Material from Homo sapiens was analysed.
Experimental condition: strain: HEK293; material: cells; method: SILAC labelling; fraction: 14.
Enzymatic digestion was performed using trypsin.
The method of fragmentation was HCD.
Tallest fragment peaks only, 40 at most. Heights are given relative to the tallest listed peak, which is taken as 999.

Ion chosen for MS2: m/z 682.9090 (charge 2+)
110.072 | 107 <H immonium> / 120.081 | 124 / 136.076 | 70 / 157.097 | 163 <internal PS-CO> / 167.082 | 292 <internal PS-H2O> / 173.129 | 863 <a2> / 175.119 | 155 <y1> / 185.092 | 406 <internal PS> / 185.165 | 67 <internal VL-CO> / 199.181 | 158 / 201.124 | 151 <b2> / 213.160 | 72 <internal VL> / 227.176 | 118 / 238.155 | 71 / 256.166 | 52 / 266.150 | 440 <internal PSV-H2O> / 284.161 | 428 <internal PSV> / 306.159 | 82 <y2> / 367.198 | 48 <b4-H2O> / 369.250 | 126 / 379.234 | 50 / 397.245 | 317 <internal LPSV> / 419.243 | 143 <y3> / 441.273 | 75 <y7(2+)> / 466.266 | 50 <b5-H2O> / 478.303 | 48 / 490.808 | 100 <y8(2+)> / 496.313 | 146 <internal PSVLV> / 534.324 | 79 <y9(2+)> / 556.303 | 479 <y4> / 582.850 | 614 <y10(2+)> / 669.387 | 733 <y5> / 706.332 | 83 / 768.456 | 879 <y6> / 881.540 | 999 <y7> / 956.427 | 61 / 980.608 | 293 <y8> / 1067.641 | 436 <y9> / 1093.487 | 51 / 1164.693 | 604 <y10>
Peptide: SLPSVLVIHLMR (very strong, 99%)
Calculated mass: 1363.8010 Da
Mass error: +1.8 ppm
Taxon: Homo sapiens
Order not shown by the fragments: S1-L2